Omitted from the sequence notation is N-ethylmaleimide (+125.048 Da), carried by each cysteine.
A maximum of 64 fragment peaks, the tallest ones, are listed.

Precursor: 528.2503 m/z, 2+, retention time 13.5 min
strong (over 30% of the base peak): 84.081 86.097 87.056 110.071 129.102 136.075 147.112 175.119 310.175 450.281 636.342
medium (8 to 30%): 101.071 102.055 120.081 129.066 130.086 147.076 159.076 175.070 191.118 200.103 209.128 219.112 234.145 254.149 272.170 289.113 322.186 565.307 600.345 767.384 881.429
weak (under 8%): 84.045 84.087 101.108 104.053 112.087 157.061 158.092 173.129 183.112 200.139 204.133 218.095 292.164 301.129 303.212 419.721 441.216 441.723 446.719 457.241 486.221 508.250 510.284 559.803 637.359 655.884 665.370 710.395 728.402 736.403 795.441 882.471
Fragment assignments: 147.112: y1 +K, 303.212: y2 +R, 450.281: y3 +F, 565.307: y4 +D, 636.342: y5 +A, 767.384: y6 +M, 881.429: y7 +N, 441.216: y7^2, 175.070: b2 +SS, 289.113: b3 +N, 129.102: y1-H2O, 130.086: y1-NH3, 157.061: b2-H2O, 147.076: a2, 84.081: K-NH3 immonium, 87.056: N immonium, 101.108: K immonium, 104.053: M immonium, 112.087: R-NH3 immonium, 120.081: F immonium
Shortlist:
1. SSNMADFRK | confident, 99%
Modifications: none
Molecular formula: C43H70N14O15S
Matched intensity: 49%
Bond coverage: 7 of 8
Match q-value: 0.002
Protein match: NAD-dependent protein deacylase sirtuin-5, mitochondrial (Sirt5, Q68FX9)
Protein positions: 37-45
Species: Rattus norvegicus
Measured neutral mass: 1054.486 Da
Specificity: one end was not made by the enzyme
Order not fixed by the main ion series: none

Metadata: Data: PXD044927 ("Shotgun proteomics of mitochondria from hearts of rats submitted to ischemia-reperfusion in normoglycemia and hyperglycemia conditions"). Sample species: Rattus norvegicus. Conditions of this sample: material: cardiac mitochondria; treatment: ex vivo ischemia-reperfusion; medium: hyperglycemic Krebs-Henseleit buffer. Peptides were produced with trypsin as the protease. Spectra from Q Exactive HF.